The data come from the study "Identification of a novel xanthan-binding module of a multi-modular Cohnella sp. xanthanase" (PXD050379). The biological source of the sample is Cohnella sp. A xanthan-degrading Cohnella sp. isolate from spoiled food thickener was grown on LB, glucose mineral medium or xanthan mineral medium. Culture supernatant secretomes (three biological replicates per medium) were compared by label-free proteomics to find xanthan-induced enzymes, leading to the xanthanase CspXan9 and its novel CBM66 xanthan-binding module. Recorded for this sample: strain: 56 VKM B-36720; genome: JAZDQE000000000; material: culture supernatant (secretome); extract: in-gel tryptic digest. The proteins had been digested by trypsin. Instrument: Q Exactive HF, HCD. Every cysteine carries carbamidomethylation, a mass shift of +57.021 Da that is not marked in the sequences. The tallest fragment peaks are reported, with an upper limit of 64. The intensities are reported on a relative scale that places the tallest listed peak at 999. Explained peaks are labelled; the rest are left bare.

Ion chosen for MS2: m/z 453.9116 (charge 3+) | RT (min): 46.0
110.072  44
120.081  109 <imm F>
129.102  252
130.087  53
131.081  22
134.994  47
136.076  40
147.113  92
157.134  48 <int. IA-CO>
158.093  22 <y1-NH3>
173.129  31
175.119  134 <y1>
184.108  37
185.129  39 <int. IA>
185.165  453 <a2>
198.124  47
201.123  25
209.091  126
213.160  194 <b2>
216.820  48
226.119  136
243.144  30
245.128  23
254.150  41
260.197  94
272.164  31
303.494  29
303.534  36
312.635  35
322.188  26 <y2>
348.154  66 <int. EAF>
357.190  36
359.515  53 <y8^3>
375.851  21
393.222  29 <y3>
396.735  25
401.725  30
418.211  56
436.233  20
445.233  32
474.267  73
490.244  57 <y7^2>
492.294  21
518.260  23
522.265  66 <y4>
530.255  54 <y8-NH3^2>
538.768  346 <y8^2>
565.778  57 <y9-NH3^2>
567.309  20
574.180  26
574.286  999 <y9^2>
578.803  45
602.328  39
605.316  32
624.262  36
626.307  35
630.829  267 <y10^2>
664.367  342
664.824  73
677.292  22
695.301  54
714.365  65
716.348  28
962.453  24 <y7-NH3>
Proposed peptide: VIAPWRDEAFR 80%; alternatively VLAPWRDEAFR 20%
Precursor neutral mass: 1358.713 Da